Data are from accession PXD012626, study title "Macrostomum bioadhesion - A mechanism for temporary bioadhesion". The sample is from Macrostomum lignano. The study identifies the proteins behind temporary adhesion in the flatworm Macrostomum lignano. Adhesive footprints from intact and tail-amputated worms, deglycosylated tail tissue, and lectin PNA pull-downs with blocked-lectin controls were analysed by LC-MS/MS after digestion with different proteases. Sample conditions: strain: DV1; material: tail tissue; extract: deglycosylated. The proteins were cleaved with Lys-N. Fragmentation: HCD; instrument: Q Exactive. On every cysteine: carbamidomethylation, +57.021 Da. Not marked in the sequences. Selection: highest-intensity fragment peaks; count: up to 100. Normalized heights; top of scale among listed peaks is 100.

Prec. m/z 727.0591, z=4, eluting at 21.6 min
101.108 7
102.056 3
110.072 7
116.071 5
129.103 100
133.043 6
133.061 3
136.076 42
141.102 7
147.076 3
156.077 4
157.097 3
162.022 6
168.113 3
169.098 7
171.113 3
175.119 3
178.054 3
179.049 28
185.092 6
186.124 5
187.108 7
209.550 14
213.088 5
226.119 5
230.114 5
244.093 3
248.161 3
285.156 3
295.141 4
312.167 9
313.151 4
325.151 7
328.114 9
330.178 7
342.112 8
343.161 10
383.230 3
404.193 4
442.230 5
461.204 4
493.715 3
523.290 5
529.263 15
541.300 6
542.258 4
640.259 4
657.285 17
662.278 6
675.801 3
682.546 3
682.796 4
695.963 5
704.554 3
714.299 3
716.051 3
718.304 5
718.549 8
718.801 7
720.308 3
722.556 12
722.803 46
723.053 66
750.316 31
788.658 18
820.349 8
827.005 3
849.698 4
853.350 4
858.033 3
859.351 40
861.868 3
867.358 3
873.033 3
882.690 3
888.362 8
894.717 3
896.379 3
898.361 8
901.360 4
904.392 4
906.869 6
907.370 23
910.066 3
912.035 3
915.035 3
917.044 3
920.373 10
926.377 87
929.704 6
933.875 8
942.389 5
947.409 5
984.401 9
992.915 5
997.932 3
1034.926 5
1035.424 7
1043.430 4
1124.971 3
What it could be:
* KGGSPDDYTTAGSCSRCRSRGSGYYC | very strong
PTMs: only the fixed ones | Molecular formula: C115H177N39O44S3 | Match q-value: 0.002 | Residues the ladder does not order: G12-Y24
Ions assigned: 101.108 (a1); 133.043 (immonium C(cam)); 136.076 (immonium Y); 157.097 (SP-CO internal); 168.113 (b2-H2O); 169.098 (b2-NH3); 179.049 (y1); 185.092 (SP internal); 186.124 (b2); 213.088 (PD internal); 226.119 (b3-NH3); 230.114 (TAG internal); 312.167 (b4-H2O); 313.151 (b4-NH3); 328.114 (PDD internal); 330.178 (b4); 342.112 (y2); 461.204 (b9^2+); 542.258 (b6); 640.259 (b7-NH3); 657.285 (b7); 662.278 (y17^3+); 695.963 (y18^3+); 722.556 (precursor-H2O^4+); 722.803 (precursor-NH3^4+); 723.053 (precursor-NH3^4+ isotope); 750.316 (y19^3+); 788.658 (y20^3+); 820.349 (b8); 827.005 (y21^3+); 859.351 (y22^3+); 888.362 (y23^3+); 898.361 (y15-NH3^2+); 906.869 (y15^2+); 907.370 (y24^3+); 926.377 (y25^3+); 933.875 (y16-NH3^2+); 942.389 (y16^2+); 984.401 (y17-NH3^2+); 992.915 (y17^2+); 1034.926 (y18-NH3^2+); 1035.424 (y18-NH3^2+ isotope); 1043.430 (y18^2+); 1124.971 (y19^2+)